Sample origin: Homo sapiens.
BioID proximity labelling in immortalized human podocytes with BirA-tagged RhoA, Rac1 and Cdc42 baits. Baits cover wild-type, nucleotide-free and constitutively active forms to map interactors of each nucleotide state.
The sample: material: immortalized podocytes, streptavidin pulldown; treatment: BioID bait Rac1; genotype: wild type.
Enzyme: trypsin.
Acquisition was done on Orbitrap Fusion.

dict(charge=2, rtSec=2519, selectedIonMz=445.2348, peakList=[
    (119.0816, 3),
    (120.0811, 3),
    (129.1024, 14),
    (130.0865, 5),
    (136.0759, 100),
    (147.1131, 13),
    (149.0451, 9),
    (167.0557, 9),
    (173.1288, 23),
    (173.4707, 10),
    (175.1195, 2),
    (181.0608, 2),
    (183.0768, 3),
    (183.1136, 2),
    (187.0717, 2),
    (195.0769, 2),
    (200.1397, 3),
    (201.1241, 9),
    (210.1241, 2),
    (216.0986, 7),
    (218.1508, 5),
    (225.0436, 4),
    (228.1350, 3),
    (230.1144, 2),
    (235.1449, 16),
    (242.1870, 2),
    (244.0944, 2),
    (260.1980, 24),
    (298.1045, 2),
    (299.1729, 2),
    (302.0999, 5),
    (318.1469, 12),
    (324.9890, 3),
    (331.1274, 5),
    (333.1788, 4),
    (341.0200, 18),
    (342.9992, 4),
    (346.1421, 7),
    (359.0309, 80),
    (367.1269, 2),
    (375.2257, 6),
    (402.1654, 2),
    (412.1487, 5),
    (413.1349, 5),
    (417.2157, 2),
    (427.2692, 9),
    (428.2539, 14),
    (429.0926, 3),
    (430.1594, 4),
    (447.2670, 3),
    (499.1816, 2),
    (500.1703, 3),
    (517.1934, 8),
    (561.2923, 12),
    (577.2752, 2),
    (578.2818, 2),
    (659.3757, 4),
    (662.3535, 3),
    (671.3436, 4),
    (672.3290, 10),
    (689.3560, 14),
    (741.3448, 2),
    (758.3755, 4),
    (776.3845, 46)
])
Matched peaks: 147.1131 = y1 | 260.1980 = y2 | 375.2257 = y3 | 561.2923 = y5 | 689.3560 = y6 | 776.3845 = y7 | 201.1241 = b2 | 129.1024 = y1-H2O | 130.0865 = y1-NH3 | 242.1870 = y2-H2O | 428.2539 = y4-H2O | 671.3436 = y6-H2O | 672.3290 = y6-NH3 | 758.3755 = y7-H2O | 183.1136 = b2-H2O | 173.1288 = a2 | 302.0999 = internal DAD | 331.1274 = internal SQD | 402.1654 = internal SQDA | 430.1594 = internal QDAD
First choice: ISQDADLK - 99%
Theoretical neutral mass: 888.4553 Da; Precursor error: -0.2 ppm; Share of listed intensity explained: 37%; Cleavages seen: 6 of 7; Protein match: Ankycorbin (RAI14, Q9P0K7); Position in protein: 241-248; Species: Homo sapiens; Neutral mass: 888.455 Da; Residues whose order the peaks leave open: D4-A5